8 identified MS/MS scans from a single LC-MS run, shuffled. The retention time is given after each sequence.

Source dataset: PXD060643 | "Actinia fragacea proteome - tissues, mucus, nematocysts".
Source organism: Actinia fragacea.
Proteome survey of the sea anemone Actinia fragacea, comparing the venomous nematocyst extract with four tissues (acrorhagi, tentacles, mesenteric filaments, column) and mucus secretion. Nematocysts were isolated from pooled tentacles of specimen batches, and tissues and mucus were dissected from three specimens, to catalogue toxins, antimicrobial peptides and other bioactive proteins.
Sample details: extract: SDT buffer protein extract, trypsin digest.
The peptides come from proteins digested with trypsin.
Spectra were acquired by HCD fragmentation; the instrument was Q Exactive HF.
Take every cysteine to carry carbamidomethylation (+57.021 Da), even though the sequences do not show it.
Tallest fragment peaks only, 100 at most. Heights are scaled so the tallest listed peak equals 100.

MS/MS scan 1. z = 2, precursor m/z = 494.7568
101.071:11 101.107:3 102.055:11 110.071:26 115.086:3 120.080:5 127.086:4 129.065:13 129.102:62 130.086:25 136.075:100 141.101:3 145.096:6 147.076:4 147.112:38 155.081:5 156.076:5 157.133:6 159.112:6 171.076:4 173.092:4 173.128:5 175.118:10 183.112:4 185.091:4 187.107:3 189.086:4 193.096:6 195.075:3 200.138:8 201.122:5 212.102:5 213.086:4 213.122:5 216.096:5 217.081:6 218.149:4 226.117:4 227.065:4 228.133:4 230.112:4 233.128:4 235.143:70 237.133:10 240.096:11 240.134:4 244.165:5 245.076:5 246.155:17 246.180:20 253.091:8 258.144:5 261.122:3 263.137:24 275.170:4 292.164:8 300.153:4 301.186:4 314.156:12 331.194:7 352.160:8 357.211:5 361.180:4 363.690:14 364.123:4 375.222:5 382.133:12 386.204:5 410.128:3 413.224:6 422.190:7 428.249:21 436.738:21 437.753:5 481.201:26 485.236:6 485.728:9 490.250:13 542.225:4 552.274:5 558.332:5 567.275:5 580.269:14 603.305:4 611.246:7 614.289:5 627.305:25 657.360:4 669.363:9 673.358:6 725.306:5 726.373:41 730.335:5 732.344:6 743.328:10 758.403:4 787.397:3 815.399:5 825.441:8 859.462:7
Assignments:
147.112 y1
246.180 y2
375.222 y3
490.250 y4
627.305 y5
314.156 y5^2
726.373 y6
363.690 y6^2
825.441 y7
413.224 y7^2
263.137 b2
614.289 b5
743.328 b6
129.102 y1-H2O
130.086 y1-NH3
357.211 y3-H2O
235.143 a2
217.081 internal-DE-CO
227.065 internal-DE-H2O
237.133 internal-VH
245.076 internal-DE
253.091 internal-HD
352.160 internal-VHD
364.123 internal-HDE-H2O
382.133 internal-HDE
481.201 internal-VHDE
101.107 immonium K
102.055 immonium E
110.071 immonium H
136.075 immonium Y
Top candidate: YVVHDEVK
Posterior probability: 99%
Alternative assignments: none found
RT: 12.1 min

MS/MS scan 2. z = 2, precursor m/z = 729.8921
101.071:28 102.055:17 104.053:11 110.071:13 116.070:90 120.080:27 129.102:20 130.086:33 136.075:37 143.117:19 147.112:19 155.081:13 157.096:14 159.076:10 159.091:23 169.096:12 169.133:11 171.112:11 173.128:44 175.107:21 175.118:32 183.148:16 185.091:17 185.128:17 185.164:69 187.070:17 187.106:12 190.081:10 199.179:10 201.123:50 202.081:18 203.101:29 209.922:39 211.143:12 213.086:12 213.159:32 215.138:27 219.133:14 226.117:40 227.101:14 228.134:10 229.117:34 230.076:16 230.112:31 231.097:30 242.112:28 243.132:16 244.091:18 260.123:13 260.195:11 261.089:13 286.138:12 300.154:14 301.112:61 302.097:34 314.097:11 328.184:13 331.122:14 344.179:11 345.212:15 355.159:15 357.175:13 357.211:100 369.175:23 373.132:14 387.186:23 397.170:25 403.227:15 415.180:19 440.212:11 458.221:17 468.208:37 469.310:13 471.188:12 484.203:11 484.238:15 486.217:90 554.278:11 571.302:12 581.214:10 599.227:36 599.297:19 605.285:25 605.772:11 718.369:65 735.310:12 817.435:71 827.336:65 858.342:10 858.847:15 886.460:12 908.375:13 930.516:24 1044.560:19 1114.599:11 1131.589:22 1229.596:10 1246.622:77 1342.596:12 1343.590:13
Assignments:
175.118 y1
403.227 y3
605.285 y5
718.369 y6
817.435 y7
930.516 y8
1044.560 y9
1131.589 y10
1246.622 y11
213.159 b2
328.184 b3
1229.596 y11-NH3
185.164 a2
Top candidate: IVDSNLVLSDLDR
Posterior probability: 99%
Alternative assignments: none found
RT: 55.9 min

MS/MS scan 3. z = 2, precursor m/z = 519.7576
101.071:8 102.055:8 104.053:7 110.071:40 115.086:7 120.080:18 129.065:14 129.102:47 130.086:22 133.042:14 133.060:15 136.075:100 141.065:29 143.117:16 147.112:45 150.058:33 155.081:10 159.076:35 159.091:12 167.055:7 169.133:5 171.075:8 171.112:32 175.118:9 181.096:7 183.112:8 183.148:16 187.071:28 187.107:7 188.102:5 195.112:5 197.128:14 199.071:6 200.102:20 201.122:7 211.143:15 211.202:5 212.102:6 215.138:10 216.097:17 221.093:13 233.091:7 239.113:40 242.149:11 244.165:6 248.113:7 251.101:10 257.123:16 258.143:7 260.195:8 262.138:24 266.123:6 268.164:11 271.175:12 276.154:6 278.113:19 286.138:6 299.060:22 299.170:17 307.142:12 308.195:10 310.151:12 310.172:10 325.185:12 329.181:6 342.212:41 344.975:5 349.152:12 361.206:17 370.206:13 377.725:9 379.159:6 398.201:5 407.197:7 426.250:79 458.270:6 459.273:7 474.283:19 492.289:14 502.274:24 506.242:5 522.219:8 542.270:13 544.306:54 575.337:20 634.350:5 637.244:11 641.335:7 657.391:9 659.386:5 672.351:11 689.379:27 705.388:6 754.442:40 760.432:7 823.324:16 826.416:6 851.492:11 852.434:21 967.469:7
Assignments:
147.112 y1
262.138 y2
361.206 y3
575.337 y5
689.379 y6
852.434 y7
967.469 y8
187.071 b2
129.102 y1-H2O
130.086 y1-NH3
672.351 y6-NH3
159.076 a2
329.181 internal-NTL
379.159 internal-YNT
136.075 immonium Y
Top candidate: ADYNTLVDK
Posterior probability: 99%
Alternative assignments: none found
RT: 26.0 min

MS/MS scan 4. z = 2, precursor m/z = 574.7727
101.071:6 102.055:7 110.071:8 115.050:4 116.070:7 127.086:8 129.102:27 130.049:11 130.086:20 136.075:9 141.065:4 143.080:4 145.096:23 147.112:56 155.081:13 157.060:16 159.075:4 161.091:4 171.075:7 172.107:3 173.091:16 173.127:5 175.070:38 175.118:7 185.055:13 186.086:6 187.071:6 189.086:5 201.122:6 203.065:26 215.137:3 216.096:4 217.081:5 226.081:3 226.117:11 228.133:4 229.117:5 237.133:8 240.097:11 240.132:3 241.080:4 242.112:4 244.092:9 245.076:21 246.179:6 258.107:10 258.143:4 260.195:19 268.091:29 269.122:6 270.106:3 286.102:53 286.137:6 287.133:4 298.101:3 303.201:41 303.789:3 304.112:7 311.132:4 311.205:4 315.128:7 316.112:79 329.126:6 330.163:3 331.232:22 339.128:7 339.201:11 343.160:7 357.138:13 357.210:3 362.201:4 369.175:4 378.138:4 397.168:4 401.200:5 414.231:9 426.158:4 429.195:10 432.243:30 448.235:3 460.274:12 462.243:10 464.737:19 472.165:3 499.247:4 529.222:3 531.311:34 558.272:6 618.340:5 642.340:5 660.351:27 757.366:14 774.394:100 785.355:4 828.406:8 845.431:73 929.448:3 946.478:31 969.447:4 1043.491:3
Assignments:
147.112 y1
246.179 y2
303.201 y3
432.243 y4
531.311 y5
660.351 y6
774.394 y7
845.431 y8
946.478 y9
203.065 b2
304.112 b3
129.102 y1-H2O
130.086 y1-NH3
414.231 y4-H2O
642.340 y6-H2O
757.366 y7-NH3
828.406 y8-NH3
929.448 y9-NH3
464.737 y9-H2O^2
185.055 b2-H2O
286.102 b3-H2O
357.138 b4-H2O
472.165 b5-NH3
175.070 a2
145.096 internal-TA-CO
155.081 internal-TA-H2O
159.075 internal-EG-CO
161.091 internal-ST-CO
171.075 internal-ST-H2O
173.091 internal-TA
186.086 internal-AN
187.071 internal-EG
189.086 internal-ST
201.122 internal-EV-CO
216.096 internal-NE-CO
226.081 internal-NE-H2O
229.117 internal-EV
244.092 internal-NE
269.122 internal-TAN-H2O
286.137 internal-VEG
287.133 internal-TAN
315.128 internal-ANE
343.160 internal-NEV
102.055 immonium E
Top candidate: DSTANEVEGVK
Posterior probability: 99%
Alternative assignments: none found
RT: 18.0 min

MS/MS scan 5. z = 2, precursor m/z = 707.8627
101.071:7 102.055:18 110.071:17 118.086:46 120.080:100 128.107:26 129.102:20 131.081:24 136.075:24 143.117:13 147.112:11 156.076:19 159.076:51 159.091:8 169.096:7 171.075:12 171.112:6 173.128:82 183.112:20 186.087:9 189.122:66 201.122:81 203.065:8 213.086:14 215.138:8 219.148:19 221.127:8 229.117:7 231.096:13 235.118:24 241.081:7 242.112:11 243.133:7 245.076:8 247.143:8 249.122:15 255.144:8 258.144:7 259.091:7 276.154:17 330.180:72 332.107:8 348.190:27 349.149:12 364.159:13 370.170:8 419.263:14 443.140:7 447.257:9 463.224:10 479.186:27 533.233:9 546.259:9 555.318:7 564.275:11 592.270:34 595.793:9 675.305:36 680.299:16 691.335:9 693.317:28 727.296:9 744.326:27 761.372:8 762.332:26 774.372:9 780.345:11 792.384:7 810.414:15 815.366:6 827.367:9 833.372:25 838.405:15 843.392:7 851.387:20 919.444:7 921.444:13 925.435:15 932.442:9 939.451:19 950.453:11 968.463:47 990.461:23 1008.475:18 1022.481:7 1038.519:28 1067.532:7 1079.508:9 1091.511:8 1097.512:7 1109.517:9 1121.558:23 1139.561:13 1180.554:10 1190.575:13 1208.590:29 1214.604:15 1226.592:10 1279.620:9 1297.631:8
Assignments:
118.086 y1
189.122 y2
276.154 y3
968.463 y9
1067.532 y10
1214.604 y11
201.122 b2
348.190 b3
447.257 b4
810.414 b7
925.435 b8
463.224 b8^2
1038.519 b9
1139.561 b10
1226.592 b11
1297.631 b12
171.112 y2-H2O
258.144 y3-H2O
950.453 y9-H2O
183.112 b2-H2O
330.180 b3-H2O
1121.558 b10-H2O
1208.590 b11-H2O
1279.620 b12-H2O
173.128 a2
419.263 a4
131.081 internal-SA-CO
159.076 internal-SA
215.138 internal-LT
219.148 internal-FV-CO
221.127 internal-TF-CO
229.117 internal-DL
235.118 internal-PH
245.076 internal-ED
247.143 internal-FV
249.122 internal-TF
364.159 internal-PHE
479.186 internal-PHED
592.270 internal-PHEDL
693.317 internal-PHEDLT
102.055 immonium E
110.071 immonium H
120.080 immonium F
Top candidate: VTFVPHEDLTSAV
Posterior probability: 99%
Alternative assignments: none found
RT: 52.1 min

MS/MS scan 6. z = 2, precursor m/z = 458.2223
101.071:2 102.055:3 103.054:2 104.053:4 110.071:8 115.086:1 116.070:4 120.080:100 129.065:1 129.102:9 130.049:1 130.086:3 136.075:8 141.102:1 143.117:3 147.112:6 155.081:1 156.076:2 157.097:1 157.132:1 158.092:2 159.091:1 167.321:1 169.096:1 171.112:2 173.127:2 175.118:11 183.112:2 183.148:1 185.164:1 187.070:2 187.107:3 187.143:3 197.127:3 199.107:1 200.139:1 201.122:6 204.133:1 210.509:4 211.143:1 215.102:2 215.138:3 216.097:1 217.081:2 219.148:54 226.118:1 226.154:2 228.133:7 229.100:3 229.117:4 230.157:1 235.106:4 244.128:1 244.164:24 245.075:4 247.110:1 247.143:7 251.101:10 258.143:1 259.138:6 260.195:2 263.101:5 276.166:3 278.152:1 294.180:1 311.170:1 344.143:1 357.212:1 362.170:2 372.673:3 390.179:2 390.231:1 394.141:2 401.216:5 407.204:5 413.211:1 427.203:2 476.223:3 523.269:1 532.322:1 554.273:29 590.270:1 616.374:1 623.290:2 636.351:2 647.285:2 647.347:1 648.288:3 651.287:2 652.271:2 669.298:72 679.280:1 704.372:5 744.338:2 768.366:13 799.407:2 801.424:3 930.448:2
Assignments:
175.118 y1
276.166 y2
407.204 y3
554.273 y4
669.298 y5
768.366 y6
247.143 b2
362.170 b3
158.092 y1-NH3
259.138 y2-NH3
390.179 y3-NH3
651.287 y5-H2O
652.271 y5-NH3
219.148 a2
187.107 internal-VD-CO
215.102 internal-VD
235.106 internal-DF-CO
263.101 internal-DF
394.141 internal-DFM
104.053 immonium M
120.080 immonium F
Top candidate: FVDFMTR
Posterior probability: 99%
Alternative assignments: none found
RT: 43.5 min

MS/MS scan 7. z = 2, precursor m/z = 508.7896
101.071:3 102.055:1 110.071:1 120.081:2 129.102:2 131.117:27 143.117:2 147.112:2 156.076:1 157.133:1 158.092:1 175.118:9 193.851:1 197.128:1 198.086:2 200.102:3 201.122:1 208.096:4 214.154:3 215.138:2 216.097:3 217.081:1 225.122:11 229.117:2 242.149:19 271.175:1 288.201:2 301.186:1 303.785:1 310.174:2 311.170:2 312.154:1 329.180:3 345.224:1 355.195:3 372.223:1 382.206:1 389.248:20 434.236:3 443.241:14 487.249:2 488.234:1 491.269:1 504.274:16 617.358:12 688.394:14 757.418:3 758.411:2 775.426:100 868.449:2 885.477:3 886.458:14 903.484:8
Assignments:
175.118 y1
288.201 y2
389.248 y3
504.274 y4
617.358 y5
688.394 y6
775.426 y7
903.484 y8
242.149 b2
329.180 b3
158.092 y1-NH3
271.175 y2-NH3
372.223 y3-NH3
487.249 y4-NH3
757.418 y7-H2O
885.477 y8-H2O
886.458 y8-NH3
443.241 y8-H2O^2
225.122 b2-NH3
311.170 b3-H2O
312.154 b3-NH3
382.206 b4-H2O
214.154 a2
301.186 a3
197.128 internal-TL-H2O
198.086 internal-QS-H2O
201.122 internal-ID-CO
215.138 internal-TL
216.097 internal-QS
217.081 internal-DT
229.117 internal-ID
101.071 immonium Q
Top candidate: IQSAIDTLR
Posterior probability: 99%
Alternative assignments: none found
RT: 30.0 min

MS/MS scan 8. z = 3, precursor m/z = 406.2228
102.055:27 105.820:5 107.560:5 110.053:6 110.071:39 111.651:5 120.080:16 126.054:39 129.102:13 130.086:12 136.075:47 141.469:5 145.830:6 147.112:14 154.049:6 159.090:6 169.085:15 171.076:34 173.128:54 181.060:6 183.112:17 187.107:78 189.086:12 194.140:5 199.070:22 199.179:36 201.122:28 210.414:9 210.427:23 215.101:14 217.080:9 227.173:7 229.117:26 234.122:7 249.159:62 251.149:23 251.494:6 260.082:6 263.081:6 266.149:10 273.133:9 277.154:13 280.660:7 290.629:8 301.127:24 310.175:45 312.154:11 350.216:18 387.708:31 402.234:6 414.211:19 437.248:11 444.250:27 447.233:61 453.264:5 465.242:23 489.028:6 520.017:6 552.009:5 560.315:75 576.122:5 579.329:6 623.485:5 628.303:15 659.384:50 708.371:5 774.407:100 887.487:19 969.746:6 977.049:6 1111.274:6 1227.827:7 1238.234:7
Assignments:
147.112 y1
310.175 y2
447.233 y3
560.315 y4
280.660 y4^2
659.384 y5
774.407 y6
387.708 y6^2
887.487 y7
444.250 y7^2
217.080 b2
129.102 y1-H2O
130.086 y1-NH3
199.070 b2-H2O
312.154 b3-H2O
102.055 a1
189.086 a2
173.128 internal-SL-CO
183.112 internal-SL-H2O
187.107 internal-DV-CO
199.179 internal-LL-CO
201.122 internal-SL
215.101 internal-DV
227.173 internal-LL
229.117 internal-LD
251.149 internal-LH
273.133 internal-HY-CO
301.127 internal-HY
350.216 internal-VLH
414.211 internal-LHY
465.242 internal-DVLH
110.071 immonium H
136.075 immonium Y
Top candidate: ESLLDVLHYK
Posterior probability: 99%
Alternative assignments: none found
RT: 56.6 min